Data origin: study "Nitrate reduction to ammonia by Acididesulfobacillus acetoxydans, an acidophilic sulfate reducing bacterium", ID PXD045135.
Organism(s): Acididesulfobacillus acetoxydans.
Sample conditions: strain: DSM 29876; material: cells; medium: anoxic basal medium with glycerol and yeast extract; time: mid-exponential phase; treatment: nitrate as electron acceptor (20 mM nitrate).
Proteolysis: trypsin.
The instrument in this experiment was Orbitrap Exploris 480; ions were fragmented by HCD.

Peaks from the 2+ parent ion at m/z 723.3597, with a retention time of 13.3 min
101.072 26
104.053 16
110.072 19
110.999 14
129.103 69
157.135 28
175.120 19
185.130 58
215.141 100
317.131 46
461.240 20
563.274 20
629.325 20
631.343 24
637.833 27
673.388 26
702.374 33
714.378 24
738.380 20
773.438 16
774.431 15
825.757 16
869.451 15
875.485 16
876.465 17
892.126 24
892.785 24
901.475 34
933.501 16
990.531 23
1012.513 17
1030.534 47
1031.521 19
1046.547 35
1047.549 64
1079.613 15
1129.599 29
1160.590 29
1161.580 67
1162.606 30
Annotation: 461.240 y4+, 631.343 y6+ +AV, 702.374 y7+ +A, 901.475 y9+ +AQ, 1030.534 y10+ +E, 1129.599 y11+ +V, 629.325 y12++ +Q, 317.131 b3+ +MGQ, 129.103 y1-H2O+, 1012.513 y10-H2O+, 101.072 imm(Q), 104.053 imm(M)
Peptide: MGQVEAQAAVNAEK (confidence 99%)
PTMs: none | Calculated mass: 1444.6980 Da | Precursor error: +4.7 ppm | From protein: ATP-dependent protease ATPase subunit HslU (hslU, A0A8S0XZS8) | Position in protein: 116-129 | Precursor neutral mass: 1444.705 Da | Residues whose order the peaks leave open: M1-G2, A6-Q7, A9-V10, N11-K14